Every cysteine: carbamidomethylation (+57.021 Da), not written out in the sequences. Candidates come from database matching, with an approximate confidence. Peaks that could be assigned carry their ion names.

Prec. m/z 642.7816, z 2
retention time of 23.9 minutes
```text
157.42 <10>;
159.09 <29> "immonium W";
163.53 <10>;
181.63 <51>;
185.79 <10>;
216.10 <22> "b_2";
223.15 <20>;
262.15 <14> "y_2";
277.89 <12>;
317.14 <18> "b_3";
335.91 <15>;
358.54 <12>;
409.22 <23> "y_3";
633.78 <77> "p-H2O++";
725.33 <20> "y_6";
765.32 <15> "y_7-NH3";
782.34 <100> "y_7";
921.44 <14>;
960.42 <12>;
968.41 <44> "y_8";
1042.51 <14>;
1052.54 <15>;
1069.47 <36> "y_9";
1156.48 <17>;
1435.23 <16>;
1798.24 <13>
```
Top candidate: QSTWGNSDFSR
Conf.: 0.99
Not ruled out: none
Molecular formula: C54H77N17O20
Precursor mass error: -3.4 ppm
Matched intensity: 62%
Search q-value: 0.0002
Taxon: Saccharomyces cerevisiae
Observed mass: 1283.549 Da
Residues the ladder does not order: Q1-S2, N6-D8, S10-R11

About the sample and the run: The sample was sourced from Saccharomyces cerevisiae. The sample: strain: BY4741; material: isolated vacuoles; genotype: wild type; time: stationary phase. For digestion, trypsin was used. Spectra were acquired by HCD fragmentation; the instrument was Orbitrap Eclipse.